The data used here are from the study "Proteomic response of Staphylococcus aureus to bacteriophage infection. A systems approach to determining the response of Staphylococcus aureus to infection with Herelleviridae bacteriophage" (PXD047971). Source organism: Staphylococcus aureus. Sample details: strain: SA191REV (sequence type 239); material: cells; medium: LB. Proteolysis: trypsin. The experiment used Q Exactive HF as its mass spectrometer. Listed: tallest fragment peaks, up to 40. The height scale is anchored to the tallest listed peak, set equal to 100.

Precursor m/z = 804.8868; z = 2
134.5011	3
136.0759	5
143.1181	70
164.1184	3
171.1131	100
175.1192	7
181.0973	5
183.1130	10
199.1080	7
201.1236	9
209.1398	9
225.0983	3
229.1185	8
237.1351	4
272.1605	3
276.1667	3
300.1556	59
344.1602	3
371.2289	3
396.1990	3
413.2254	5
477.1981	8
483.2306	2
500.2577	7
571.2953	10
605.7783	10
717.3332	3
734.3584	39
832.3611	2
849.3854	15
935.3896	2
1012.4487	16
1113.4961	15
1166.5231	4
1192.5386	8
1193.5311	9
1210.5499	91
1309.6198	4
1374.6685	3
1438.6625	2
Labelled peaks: y1 +R at 175.1192 | y2 +T at 276.1667 | y3 +H at 413.2254 | y4 +S at 500.2577 | y5 +A at 571.2953 | y6 +Y at 734.3584 | y7 +D at 849.3854 | y8 +Y at 1012.4487 | y9 +T at 1113.4961 | y10 +P at 1210.5499 | y10++ at 605.7783 | y11 +V at 1309.6198 | y12 +E at 1438.6625 | b2 +AV at 171.1131 | b3 +E at 300.1556 | y3-NH3 at 396.1990 | y4-NH3 at 483.2306 | y6-NH3 at 717.3332 | y7-NH3 at 832.3611 | y10-H2O at 1192.5386 | y10-NH3 at 1193.5311 | a2 at 143.1181 | a3 at 272.1605 | internal-PT-H2O at 181.0973 | internal-PT at 199.1080 | internal-VE-CO at 201.1236 | internal-SH at 225.0983 | internal-VE at 229.1185 | internal-PTYD at 477.1981 | Imm-Y at 136.0759
First choice: AVEVPTYDYASHTR
Confidence: high, 99%
Other candidates: none
Monoisotopic mass: 1607.7580 Da; Precursor error: +0.7 ppm; Bond coverage: 12 of 13; Taxon: Staphylococcus aureus